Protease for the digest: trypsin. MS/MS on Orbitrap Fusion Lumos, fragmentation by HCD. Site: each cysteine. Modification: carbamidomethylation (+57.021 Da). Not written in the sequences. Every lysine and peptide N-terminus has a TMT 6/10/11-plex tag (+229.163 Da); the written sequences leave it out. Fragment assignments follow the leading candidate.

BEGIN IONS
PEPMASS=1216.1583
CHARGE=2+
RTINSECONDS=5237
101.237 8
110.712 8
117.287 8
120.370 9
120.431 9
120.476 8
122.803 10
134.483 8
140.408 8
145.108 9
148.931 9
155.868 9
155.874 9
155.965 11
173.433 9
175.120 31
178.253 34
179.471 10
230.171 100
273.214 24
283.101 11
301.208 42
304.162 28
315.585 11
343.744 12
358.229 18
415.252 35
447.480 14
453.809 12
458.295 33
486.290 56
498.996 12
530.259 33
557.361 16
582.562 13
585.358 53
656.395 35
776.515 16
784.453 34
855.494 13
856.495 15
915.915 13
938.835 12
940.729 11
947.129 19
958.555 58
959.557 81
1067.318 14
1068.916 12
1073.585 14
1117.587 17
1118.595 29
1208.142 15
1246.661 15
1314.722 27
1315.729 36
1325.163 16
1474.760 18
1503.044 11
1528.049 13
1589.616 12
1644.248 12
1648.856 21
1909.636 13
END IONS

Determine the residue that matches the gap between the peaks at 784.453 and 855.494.
The distance between the peaks is 71.041, which fits the residue mass of alanine (A), 71.037.

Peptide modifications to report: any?
No, none.

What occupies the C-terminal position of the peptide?
R (arginine).

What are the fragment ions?
175.120: y1
230.171: tag ion
273.214: a1
301.208: b1
304.162: y2
358.229: b2
415.252: b3
458.295: a4
486.290: b4
530.259: y4
557.361: a5
585.358: b5
656.395: b6
784.453: b7
855.494: b8
856.495: b8 13C
958.555: y6
1073.585: y7
1117.587: b10
1314.722: y9
1315.729: y9 13C

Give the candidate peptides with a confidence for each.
{"AGGAVAQAFDQIDKAPEER": "99%"}

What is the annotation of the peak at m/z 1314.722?
The ion y9 gives the peak at m/z 1314.722; it corresponds to the last 9 residues (QIDKAPEER), charge 1+.

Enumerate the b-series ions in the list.
b1, b2, b3, b4, b5, b6, b7, b8 and b10.